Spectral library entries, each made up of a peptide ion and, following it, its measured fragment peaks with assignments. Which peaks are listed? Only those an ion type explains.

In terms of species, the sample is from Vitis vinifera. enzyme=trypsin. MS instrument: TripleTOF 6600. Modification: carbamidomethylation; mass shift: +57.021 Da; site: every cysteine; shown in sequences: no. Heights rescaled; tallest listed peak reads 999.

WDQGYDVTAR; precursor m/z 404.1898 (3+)
136.08 Th, 723 <imm. Y>
137.08 Th, 56 <imm. Y M+1>
159.09 Th, 217 <imm. W>
175.12 Th, 153 <y1>
186.09 Th, 30 <internal QG>
187.11 Th, 120 <internal DV-CO>
215.10 Th, 30 <internal DV>
221.09 Th, 30 <internal GY>
246.16 Th, 394 <y2>
330.18 Th, 56 <y3-NH3>
347.20 Th, 999 <y3>
387.18 Th, 56 <internal DVTA>
430.17 Th, 82 <b3>
446.27 Th, 277 <y4>
464.17 Th, 56 <internal DQGY>
470.18 Th, 108 <b4-NH3>
487.19 Th, 200 <b4>
543.30 Th, 56 <y5-H2O>
561.30 Th, 513 <y5>
562.29 Th, 56 <y5 M+1>
650.26 Th, 108 <b5>
748.26 Th, 108 <b6-NH3>
765.28 Th, 369 <b6>
How sure: 0.99

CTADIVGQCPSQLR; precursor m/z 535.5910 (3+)
133.04 Th, 223 <a1>
262.09 Th, 62 <b2>
380.70 Th, 62 <y6^2+>
430.14 Th, 116 <b4-H2O>
448.15 Th, 329 <b4>
503.29 Th, 62 <y4>
561.23 Th, 254 <b5>
600.34 Th, 999 <y5>
642.28 Th, 62 <b6-H2O>
660.28 Th, 62 <b6>
760.38 Th, 367 <y6>
How sure: 0.99

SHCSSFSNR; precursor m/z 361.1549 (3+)
120.08 Th, 871 <imm. F>
175.12 Th, 98 <y1>
188.60 Th, 27 <y3^2+>
197.11 Th, 17 <a2>
202.08 Th, 17 <internal SN>
225.10 Th, 136 <b2>
262.14 Th, 177 <y4^2+>
271.10 Th, 133 <b5-H2O^2+>
272.14 Th, 43 <y2-NH3>
280.10 Th, 62 <b5^2+>
289.16 Th, 160 <y2>
331.14 Th, 23 <internal FSN-H2O>
344.63 Th, 22 <b6-H2O^2+>
349.15 Th, 71 <internal FSN>
355.15 Th, 147 <prec-H2O^3+>
358.18 Th, 29 <y3-H2O>
359.16 Th, 31 <y3-NH3>
376.19 Th, 999 <y3>
385.13 Th, 58 <b3>
454.15 Th, 78 <b4-H2O>
472.17 Th, 72 <b4>
505.26 Th, 62 <y4-H2O>
506.24 Th, 28 <y4-NH3>
523.26 Th, 397 <y4>
531.20 Th, 17 <a5>
541.18 Th, 275 <b5-H2O>
559.20 Th, 344 <b5>
592.28 Th, 17 <y5-H2O>
610.29 Th, 69 <y5>
688.25 Th, 26 <b6-H2O>
706.27 Th, 17 <b6>
How sure: 0.99

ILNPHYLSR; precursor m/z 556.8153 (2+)
199.18 Th, 267 <a2>
338.19 Th, 267 <y5^2+>
341.22 Th, 183 <b3>
386.71 Th, 183 <y6^2+>
443.73 Th, 98 <y7^2+>
538.30 Th, 598 <y4>
675.36 Th, 267 <y5>
772.41 Th, 999 <y6>
773.43 Th, 595 <y6 M+1>
886.46 Th, 506 <y7>
How sure: 0.99

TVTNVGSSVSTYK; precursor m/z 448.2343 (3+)
129.10 Th, 999 <y1-H2O>
130.08 Th, 62 <y1-NH3>
130.11 Th, 49 <y1-H2O M+1>
136.08 Th, 101 <imm. Y>
173.13 Th, 830 <a2>
201.12 Th, 368 <b2>
310.17 Th, 94 <y2>
315.16 Th, 67 <internal VTN>
398.20 Th, 111 <b4-H2O>
411.22 Th, 81 <y3>
416.21 Th, 214 <b4>
442.22 Th, 176 <prec-H2O^3+>
480.24 Th, 52 <y4-H2O>
498.25 Th, 524 <y4>
515.28 Th, 70 <b5>
554.28 Th, 85 <b6-H2O>
562.79 Th, 107 <y11-H2O^2+>
597.32 Th, 231 <y5>
684.35 Th, 239 <y6>
771.39 Th, 296 <y7>
810.40 Th, 228 <y8-H2O>
828.41 Th, 196 <y8>
909.45 Th, 115 <y9-H2O>
927.49 Th, 70 <y9>
How sure: 0.99